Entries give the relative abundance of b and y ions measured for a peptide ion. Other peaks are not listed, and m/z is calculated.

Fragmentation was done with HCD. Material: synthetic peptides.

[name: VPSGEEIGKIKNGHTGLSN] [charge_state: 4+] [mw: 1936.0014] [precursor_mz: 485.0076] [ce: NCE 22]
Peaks
133.061:52 <y1>
197.128:9 <b2>
220.093:16 <y2>
470.225:1 <b5>
535.618:7 <b16^3+>
573.313:55 <b17^3+>
580.967:19 <y17^3+>
599.267:3 <b6>
602.323:100 <b18^3+>
613.318:52 <y18^3+>
669.878:3 <y13^2+>
$$$$

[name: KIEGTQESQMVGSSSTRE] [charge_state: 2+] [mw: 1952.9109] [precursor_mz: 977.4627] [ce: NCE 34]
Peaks
148.060:4 <y1>
242.186:13 <b2>
304.162:7 <y2>
371.229:16 <b3>
405.209:7 <y3>
428.250:6 <b4>
492.241:12 <y4>
529.298:7 <b5>
579.273:16 <y5>
657.357:6 <b6>
666.305:17 <y6>
723.327:100 <y7>
786.399:9 <b7>
822.395:54 <y8>
953.436:42 <y9>
1001.490:6 <b9>
1081.494:22 <y10>
1132.530:9 <b10>
1168.526:55 <y11>
1231.599:4 <b11>
1297.569:23 <y12>
1425.627:13 <y13>
1583.697:7 <y15>
$$$$

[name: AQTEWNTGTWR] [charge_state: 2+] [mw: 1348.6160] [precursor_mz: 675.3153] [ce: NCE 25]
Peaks
175.119:8 <y1>
200.103:100 <b2>
301.151:24 <b3>
361.198:10 <y2>
430.193:14 <b4>
460.722:5 <y7^2+>
462.246:6 <y3>
519.267:23 <y4>
575.767:12 <y9^2+>
616.273:7 <b5>
620.315:22 <y5>
639.797:4 <y10^2+>
730.315:2 <b6>
734.358:41 <y6>
831.363:2 <b7>
920.437:55 <y7>
1049.480:30 <y8>
1150.528:80 <y9>
$$$$